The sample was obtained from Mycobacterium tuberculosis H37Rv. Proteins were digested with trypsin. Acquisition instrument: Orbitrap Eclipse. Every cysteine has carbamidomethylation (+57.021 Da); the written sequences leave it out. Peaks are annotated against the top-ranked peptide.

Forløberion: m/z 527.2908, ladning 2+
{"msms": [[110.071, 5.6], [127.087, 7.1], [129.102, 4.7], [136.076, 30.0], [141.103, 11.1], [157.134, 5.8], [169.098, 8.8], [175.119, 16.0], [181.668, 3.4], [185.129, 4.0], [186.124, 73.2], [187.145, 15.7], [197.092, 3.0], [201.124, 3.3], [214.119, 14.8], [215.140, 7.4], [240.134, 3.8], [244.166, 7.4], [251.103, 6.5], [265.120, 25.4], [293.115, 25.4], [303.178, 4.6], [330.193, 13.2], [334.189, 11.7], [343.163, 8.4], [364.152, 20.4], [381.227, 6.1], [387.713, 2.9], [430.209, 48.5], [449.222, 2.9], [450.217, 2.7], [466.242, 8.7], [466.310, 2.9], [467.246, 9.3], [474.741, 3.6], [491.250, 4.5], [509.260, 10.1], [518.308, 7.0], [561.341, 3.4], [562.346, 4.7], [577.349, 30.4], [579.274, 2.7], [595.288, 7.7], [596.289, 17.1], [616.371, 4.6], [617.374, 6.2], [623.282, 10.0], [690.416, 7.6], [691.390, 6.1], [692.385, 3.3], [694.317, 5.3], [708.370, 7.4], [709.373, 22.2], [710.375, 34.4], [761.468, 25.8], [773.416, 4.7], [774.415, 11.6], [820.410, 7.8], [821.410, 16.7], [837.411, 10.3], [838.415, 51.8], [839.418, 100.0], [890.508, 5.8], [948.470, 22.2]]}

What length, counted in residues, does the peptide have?
9 residues in total.

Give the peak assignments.
244.17 is y2; 381.23 is y3; 577.35 is y5; 761.47 is y7; 890.51 is y8; 293.12 is b2; 364.15 is b3; 129.10 is y1-H2O; 265.12 is a2; 334.19 is internal PVH; 110.07 is imm. H; 136.08 is imm. Y

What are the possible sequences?
YEALPVHPK (prob. 0.99)

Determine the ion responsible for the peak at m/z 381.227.
m/z: 381.227 | Ion: y3 | Description: the last 3 residues (HPK), charge 1+

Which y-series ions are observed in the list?
y2, y3, y5, y7 and y8.

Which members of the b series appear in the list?
b2 and b3.